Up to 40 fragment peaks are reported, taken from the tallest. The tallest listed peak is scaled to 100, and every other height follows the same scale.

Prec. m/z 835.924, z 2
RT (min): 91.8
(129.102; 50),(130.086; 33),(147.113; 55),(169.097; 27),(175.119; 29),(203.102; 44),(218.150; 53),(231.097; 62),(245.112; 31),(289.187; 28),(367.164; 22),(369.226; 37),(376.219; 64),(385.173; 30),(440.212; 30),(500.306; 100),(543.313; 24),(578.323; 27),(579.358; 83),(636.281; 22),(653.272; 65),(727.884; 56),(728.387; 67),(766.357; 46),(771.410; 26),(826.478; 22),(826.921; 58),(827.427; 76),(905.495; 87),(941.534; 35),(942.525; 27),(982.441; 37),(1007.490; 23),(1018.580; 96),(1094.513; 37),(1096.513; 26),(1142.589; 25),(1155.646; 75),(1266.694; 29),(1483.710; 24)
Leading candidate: ESPAMHITDLTVSAAK - 99%
Elemental formula: C71H119N19O25S; Explained intensity: 60%; Order not fixed by the main ion series: P3-A4, T8-D9, L10-V12
What each peak is:
129.102,y1-H2O
130.086,y1-NH3
147.113,y1
169.097,internal PA
218.150,y2
289.187,y3
367.164,b4-H2O
376.219,y4
385.173,b4
578.323,y11++
653.272,b6
727.884,y14++
728.387,y14++ M+1
766.357,b7
771.410,y15++
826.921,prec-H2O++
827.427,prec-H2O++ M+1
905.495,y9
982.441,b9
1018.580,y10
1155.646,y11

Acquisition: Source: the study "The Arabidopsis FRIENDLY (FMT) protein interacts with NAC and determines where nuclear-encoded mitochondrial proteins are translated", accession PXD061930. The sample is from Arabidopsis thaliana. The study asks which proteins are near the Arabidopsis FRIENDLY (FMT) protein during translation, using TurboID proximity labelling. Seedlings expressing Turbo-FMT or the Turbo-YFP control were labelled with biotin, with or without prior cycloheximide to block translation. Biotinylated proteins were purified and identified by LC-MS/MS. The digesting enzyme was trypsin. Spectra were acquired on Q Exactive Plus.